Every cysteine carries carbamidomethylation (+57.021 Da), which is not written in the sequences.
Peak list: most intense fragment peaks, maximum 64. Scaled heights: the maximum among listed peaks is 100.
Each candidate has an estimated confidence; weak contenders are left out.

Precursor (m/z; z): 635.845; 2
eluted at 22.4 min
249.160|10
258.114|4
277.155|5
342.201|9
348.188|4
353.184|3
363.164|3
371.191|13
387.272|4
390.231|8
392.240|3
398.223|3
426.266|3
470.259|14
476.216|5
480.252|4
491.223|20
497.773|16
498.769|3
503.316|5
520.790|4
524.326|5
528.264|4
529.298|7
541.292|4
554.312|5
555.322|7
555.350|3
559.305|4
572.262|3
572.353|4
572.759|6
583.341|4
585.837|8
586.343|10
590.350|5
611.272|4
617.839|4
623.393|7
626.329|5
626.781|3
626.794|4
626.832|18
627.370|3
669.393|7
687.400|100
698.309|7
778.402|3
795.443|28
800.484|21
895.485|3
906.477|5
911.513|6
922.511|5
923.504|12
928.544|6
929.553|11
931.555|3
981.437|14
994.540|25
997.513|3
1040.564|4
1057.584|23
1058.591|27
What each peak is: 387.272 is y3 +LVR, 524.326 is y4 +H, 623.393 is y5 +V, 795.443 is y7 +GD, 398.223 is y7^2+, 923.504 is y8 +Q, 994.540 is y9 +A, 497.773 is y9^2+, 554.312 is y10^2+ +L, 277.155 is b2 +YL, 348.188 is b3 +A, 997.513 is b9, 906.477 is y8-NH3, 249.160 is a2, 626.832 is parent-H2O^2+
Leading candidate: YLAQGDVHLVR
Reliability: confident, 99%
Also possible: none close
Formula: C57H91N17O16
Theoretical neutral mass: 1269.6830 Da
Explained intensity: 26%
Bonds covered: 8 of 10
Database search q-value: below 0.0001
Precursor neutral mass: 1269.675 Da
Looks chimeric with: VIEQIPSIKDK (2+, m/z 635.37): 342.201 is b3, 390.231 is y3, 470.259 is b4, 503.316 is y4, 583.341 is b5, 590.350 is y5, 687.400 is y6, 800.484 is y7, 928.544 is y8, 1057.584 is y9

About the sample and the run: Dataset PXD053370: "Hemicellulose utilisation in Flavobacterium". Source species: Flavobacterium sp. F52. Conditions of this sample: strain: DSM2064 (UW101); material: whole cells; medium: minimal A medium with xyloglucan. The proteins were cleaved with trypsin. Source instrument: Orbitrap Fusion.